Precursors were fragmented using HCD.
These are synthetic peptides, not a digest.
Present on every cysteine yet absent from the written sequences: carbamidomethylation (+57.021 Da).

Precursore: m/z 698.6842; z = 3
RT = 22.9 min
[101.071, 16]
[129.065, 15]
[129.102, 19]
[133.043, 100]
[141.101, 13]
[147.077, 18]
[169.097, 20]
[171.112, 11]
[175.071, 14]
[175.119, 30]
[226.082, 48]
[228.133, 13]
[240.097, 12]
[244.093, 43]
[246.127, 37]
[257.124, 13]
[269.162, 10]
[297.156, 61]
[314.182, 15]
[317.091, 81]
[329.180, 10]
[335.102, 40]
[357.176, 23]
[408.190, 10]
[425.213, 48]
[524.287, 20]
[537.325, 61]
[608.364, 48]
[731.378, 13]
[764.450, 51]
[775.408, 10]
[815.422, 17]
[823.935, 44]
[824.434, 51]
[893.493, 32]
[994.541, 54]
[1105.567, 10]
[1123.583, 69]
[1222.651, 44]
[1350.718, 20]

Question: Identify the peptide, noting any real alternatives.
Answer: SSCLPAQQVETEGVAPHKR
Match confidence: almost certain
Next best: none in contention

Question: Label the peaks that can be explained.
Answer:
101.07  imm Q
133.04  imm C(cam)
141.10  internal-PA-CO
147.08  a2
169.10  internal-PA
171.11  internal-VA
175.07  b2
175.12  y1
228.13  internal-QV
257.12  internal-QQ
269.16  y4++
297.16  internal-PAQ
317.09  b3-H2O
335.10  b3
357.18  internal-QVE
425.21  internal-PAQQ
537.33  y4
608.36  y5
731.38  y13-NH3++
764.45  y7
775.41  y14++
815.42  y15-NH3++
823.94  y15++
824.43  y15++ 13C
893.49  y8
994.54  y9
1105.57  y10-H2O
1123.58  y10
1222.65  y11
1350.72  y12

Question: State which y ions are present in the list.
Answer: y1, y4, y5, y7, y8, y9, y10, y11, y12, y14 and y15.

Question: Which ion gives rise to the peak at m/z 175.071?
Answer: You are looking at b2 at m/z 175.071, which corresponds to the first 2 residues (SS), charge 1+.

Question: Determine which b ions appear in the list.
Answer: b2 and b3.